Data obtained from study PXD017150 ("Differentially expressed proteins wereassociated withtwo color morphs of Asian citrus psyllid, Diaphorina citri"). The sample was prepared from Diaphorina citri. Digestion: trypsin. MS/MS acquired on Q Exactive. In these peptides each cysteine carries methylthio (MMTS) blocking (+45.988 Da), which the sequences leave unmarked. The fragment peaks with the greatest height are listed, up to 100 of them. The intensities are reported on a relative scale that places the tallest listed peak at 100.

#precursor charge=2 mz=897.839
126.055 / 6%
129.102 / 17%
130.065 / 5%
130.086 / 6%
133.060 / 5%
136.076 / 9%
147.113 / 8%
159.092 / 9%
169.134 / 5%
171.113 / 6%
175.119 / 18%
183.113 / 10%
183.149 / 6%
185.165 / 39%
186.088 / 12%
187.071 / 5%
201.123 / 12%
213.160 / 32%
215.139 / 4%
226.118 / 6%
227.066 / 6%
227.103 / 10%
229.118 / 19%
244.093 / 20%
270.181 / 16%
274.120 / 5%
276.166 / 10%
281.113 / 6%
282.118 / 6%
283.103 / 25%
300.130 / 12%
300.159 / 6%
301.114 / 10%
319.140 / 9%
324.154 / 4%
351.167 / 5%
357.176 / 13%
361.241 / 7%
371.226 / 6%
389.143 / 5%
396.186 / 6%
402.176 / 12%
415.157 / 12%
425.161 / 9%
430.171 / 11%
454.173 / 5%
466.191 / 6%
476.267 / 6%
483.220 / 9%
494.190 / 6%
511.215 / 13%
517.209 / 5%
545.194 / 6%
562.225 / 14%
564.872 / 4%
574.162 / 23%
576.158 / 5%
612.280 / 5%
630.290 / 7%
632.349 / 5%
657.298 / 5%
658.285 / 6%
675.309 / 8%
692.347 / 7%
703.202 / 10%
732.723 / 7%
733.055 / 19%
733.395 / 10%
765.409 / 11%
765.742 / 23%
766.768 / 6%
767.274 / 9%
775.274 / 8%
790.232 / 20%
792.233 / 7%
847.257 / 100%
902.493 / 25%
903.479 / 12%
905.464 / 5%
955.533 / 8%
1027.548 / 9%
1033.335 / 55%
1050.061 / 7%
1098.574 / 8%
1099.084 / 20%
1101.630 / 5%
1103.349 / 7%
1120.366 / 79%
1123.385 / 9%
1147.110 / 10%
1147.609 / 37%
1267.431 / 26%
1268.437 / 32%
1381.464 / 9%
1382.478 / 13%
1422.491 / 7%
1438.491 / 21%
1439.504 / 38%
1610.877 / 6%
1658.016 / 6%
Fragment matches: 175.119 (y1); 276.166 (y2); 425.161 (y3); 574.162 (y4); 703.202 (y5); 790.232 (y6); 847.257 (y7); 1033.335 (y8); 1120.366 (y9); 1267.431 (y10); 1381.464 (y11); 1438.491 (y12); 229.118 (b2); 357.176 (b3); 675.309 (b6); 1103.349 (y9-NH3); 775.274 (y13-NH3^2); 396.186 (b4-H2O); 511.215 (b5-NH3); 657.298 (b6-H2O); 658.285 (b6-NH3); 201.123 (a2); 300.130 (internal-QGN); 301.114 (internal-DQG); 319.140 (internal-GNF); 415.157 (internal-DQGN); 159.092 (immonium W); 1268.437 (y10 13C); 1382.478 (y11 13C)
Best hit: IDQGNFSWGSECCTR - 0.99
Elemental formula: C72H107N21O25S4
Calculated mass: 1793.6630 Da
Matched intensity: 44%
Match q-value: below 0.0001
From protein: 40S ribosomal protein S8-like (LOC103510507, A0A3Q0IVQ7)
Protein's organism: Diaphorina citri
Residues whose order the peaks leave open: I1-D2